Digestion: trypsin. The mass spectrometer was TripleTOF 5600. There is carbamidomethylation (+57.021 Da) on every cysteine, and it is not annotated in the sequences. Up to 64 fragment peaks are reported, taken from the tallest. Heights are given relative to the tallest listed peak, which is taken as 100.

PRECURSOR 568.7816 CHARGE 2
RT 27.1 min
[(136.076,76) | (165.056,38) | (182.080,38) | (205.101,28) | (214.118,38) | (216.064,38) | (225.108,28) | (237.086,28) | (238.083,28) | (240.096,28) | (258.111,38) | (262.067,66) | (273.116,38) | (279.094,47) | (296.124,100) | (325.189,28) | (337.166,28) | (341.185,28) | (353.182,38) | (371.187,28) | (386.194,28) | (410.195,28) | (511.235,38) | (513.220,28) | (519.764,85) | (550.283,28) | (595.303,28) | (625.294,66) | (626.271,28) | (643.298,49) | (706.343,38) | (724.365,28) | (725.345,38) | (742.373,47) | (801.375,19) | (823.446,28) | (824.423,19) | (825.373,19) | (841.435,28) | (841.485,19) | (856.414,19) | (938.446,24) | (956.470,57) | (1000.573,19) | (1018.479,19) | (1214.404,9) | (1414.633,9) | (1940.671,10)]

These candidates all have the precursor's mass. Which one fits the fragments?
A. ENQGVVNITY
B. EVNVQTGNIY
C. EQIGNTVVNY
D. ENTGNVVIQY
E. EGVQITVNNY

Option C: EQIGNTVVNY.

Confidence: confident
Peak annotations: 136.076 -> imm(Y) | 182.080 -> y1 | 214.118 -> internal-VN | 240.096 -> b2-H2O | 258.111 -> b2 | 273.116 -> internal-GNT | 279.094 -> y2-NH3 | 296.124 -> y2 | 353.182 -> b3-H2O | 371.187 -> b3 | 410.195 -> b4-H2O | 595.303 -> y5 | 625.294 -> b6-H2O | 626.271 -> b6-NH3 | 643.298 -> b6 | 724.365 -> b7-H2O | 725.345 -> b7-NH3 | 742.373 -> b7 | 823.446 -> b8-H2O | 824.423 -> b8-NH3 | 841.435 -> b8 | 938.446 -> b9-NH3